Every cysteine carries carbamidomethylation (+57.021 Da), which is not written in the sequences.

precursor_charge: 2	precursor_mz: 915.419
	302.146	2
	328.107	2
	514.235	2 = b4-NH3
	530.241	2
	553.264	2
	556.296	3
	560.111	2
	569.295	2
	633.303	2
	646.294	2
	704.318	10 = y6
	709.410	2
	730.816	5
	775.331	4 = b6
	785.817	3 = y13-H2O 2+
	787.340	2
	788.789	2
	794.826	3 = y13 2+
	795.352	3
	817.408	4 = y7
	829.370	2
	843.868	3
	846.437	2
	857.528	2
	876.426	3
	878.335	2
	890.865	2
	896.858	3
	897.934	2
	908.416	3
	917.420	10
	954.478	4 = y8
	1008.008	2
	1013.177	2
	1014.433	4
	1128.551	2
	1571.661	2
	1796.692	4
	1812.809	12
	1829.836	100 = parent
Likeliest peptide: LKECEDTHLGEEVDR
Estimated confidence: 90%
Also possible: -
Modified residues: only the fixed ones; Monoisotopic mass: 1828.8261 Da; Intensity explained: 58%; From protein: Nardilysin (Nrdc, Q8BHG1); Location: 1035-1049; Organism: Mus musculus; Neutral mass: 1828.823 Da

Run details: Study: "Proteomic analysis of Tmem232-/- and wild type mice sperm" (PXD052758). The sample originates from Mus musculus. Conditions of this sample: material: sperm from caudal epididymis; time: 8 weeks old; multiplexed genotypes: Tmem232 knockout and wild type. Enzymatic digestion was performed using trypsin. Mass spectrometer used: timsTOF Pro. Peaks come from MaxQuant's processed lists, in which most multiply charged fragments are given as 1+.